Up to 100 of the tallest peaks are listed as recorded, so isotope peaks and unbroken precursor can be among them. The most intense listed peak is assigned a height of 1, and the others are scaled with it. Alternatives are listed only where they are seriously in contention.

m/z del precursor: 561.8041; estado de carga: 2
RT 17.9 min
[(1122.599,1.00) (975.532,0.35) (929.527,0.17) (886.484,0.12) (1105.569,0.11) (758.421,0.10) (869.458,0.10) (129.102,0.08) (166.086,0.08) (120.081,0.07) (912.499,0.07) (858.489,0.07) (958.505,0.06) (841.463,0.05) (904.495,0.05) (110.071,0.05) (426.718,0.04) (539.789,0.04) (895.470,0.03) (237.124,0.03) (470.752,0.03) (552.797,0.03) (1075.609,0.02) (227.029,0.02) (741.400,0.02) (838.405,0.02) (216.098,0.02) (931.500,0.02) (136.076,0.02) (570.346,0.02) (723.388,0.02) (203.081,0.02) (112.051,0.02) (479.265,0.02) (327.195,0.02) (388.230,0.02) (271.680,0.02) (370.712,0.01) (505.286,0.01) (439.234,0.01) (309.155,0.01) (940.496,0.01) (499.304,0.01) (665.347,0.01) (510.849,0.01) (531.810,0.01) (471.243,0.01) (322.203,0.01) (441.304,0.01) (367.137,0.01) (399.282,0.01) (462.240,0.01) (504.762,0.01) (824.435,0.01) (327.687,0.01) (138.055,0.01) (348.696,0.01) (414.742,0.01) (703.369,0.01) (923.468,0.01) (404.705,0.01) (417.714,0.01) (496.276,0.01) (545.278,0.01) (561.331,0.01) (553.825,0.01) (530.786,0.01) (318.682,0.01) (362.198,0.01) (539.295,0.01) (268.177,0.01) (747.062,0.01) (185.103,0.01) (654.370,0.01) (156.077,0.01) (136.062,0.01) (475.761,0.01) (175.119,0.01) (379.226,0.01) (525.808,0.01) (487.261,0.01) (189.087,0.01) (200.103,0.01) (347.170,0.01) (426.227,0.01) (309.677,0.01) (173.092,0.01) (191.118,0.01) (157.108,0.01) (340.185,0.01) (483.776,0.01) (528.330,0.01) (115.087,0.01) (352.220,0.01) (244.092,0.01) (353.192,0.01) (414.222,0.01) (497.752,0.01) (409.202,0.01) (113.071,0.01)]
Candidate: KRRETSQAF
ID confidence: high
PTMs: none; Theoretical neutral mass: 1121.5942 Da; Error: -0.5 ppm; Explained intensity: 50%; Cleavages seen: 7 of 8; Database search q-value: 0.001; Species: Homo sapiens; Precursor neutral mass: 1121.594 Da; Residues the ladder does not order: T5-S6
Peak annotations:
  1122.60 precursor
  886.48 b7
  758.42 b6
  869.46 b7-NH3
  166.09 y1
  120.08 imm F
  858.49 a7
  237.12 y2
  470.75 b8-NH3++
  552.80 precursor-H2O++
  741.40 b6-NH3
  838.41 y7
  570.35 b4
  479.27 b8++
  327.20 b5-H2O++
  370.71 b6-H2O++
  940.50 b8-NH3
  441.30 b3
  327.69 b5-NH3++
  268.18 b2-NH3
  654.37 b5-NH3
  347.17 y3-H2O
  497.75 y8++

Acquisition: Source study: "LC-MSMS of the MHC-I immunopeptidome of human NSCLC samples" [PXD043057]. The biological source of the sample is Homo sapiens. Recorded for this sample: material: lung tumor tissue; clinical group: non-small cell lung carcinoma; extract: MHC class I immunoprecipitation (W6/32), eluted peptides. Note that the peptides were measured with no protease digestion. For these measurements the instrument was orbitrap.